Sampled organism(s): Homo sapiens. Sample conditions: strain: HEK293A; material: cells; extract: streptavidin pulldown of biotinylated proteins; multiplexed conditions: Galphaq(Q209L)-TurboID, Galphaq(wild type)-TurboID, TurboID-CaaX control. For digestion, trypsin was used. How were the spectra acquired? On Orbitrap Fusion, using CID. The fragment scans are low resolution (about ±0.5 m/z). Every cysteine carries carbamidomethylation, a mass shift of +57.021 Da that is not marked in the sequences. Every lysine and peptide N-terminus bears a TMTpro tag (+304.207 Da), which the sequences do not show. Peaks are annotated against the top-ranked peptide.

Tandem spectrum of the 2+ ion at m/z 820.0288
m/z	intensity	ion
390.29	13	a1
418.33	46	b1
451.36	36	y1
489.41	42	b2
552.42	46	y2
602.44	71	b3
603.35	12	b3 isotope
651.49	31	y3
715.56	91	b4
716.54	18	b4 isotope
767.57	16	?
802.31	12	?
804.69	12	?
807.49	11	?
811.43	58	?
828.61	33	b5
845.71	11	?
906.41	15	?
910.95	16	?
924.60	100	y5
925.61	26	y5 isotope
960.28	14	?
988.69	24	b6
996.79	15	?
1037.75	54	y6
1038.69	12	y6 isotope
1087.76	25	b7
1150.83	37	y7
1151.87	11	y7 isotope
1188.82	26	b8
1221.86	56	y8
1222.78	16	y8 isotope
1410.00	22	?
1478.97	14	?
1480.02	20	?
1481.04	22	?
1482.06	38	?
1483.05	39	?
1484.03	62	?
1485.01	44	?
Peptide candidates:
  LALILCVTK, high, 99%
Theoretical neutral mass: 1638.0399 Da
Precursor mass error: +1.9 ppm
Share of listed intensity explained: 65%
Source protein: Caspase-14 (CASP14, P31944)
Taxon: Homo sapiens
Neutral mass: 1638.043 Da